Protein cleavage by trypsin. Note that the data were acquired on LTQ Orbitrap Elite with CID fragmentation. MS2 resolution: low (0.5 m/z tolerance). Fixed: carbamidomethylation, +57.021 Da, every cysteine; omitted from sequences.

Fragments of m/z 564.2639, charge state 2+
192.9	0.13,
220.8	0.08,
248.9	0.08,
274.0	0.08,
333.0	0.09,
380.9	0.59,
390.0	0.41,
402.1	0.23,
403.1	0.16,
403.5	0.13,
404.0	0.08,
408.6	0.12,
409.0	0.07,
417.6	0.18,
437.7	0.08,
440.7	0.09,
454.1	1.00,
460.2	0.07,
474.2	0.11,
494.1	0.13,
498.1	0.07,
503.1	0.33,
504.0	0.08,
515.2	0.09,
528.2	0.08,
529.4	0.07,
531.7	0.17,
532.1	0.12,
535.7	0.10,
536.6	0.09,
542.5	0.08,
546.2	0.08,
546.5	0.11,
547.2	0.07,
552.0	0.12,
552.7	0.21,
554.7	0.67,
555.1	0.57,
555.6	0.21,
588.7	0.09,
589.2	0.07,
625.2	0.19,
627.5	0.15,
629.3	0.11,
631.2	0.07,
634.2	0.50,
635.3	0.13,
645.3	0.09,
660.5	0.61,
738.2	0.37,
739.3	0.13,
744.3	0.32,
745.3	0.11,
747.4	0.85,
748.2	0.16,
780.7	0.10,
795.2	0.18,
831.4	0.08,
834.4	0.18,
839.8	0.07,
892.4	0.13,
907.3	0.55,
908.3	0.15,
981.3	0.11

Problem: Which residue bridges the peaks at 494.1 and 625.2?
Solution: The match is methionine (M): gap 131.1, residue mass 131.0.

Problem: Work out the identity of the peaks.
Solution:
- b2+, 220.8
- y3+, 333.0
- b3+, 380.9
- y4+, 390.0
- y8++, 454.1
- b4+, 494.1
- y5+, 503.1
- y5+ isotope, 504.0
- y9++, 535.7
- parent-H2O++, 555.1
- b5+, 625.2
- y6+, 634.2
- y6+ isotope, 635.3
- b6+, 738.2
- b6+ isotope, 739.3
- y7+, 747.4
- y7+ isotope, 748.2
- b7+, 795.2
- y8+, 907.3
- y8+ isotope, 908.3
- b9+, 981.3

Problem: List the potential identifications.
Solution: GYCLMIGGEK
Confidence: 0.99

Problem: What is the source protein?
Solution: 6-phosphogluconate dehydrogenase (A4A59_14280, A0A154IKS9, Rhizobium leguminosarum), residues 129 to 138 (not unique: other genes encoding it, 10).

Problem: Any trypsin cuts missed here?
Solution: The peptide contains none.

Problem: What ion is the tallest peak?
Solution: m/z 454.1 is identified as y8++, representing the last 8 residues (CLMIGGEK), charge 2+.